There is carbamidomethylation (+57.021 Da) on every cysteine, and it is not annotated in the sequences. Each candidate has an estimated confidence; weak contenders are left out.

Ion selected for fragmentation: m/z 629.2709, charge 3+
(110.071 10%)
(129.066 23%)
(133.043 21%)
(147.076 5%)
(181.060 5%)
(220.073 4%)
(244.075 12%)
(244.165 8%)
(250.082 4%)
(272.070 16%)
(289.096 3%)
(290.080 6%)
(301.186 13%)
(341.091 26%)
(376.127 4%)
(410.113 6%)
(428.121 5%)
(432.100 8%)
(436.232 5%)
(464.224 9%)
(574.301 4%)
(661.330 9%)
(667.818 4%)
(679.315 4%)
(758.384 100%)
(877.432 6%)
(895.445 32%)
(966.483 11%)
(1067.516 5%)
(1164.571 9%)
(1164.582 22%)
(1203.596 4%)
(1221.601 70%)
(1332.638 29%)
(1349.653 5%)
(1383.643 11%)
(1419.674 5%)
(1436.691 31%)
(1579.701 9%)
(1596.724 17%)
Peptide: ECCSQGPTAHPSCLGPK
P(correct): 99%
Modifications: only the fixed ones
Formula: C75H120N24O27S3
Mass error: -0.4 ppm
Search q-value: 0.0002
Neutral mass: 1884.791 Da
Order taken from the database: E1-C2, C13-L14, P16-K17
Peak assignments:
* 244.165 = y2
* 301.186 = y3
* 574.301 = y5
* 661.330 = y6
* 758.384 = y7
* 895.445 = y8
* 966.483 = y9
* 1067.516 = y10
* 1164.582 = y11
* 1221.601 = y12
* 1349.653 = y13
* 1436.691 = y14
* 1596.724 = y15
* 290.080 = b2
* 877.432 = y8-H2O
* 1203.596 = y12-H2O
* 1332.638 = y13-NH3
* 1419.674 = y14-NH3
* 1579.701 = y15-NH3
* 272.070 = b2-H2O
* 432.100 = b3-H2O
* 376.127 = internal CSQ
* 110.071 = Imm-H
* 133.043 = Imm-C(cam)

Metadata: Conditions of this sample: material: cells. Proteins were proteolysed with trypsin. Measured on Orbitrap Fusion Lumos.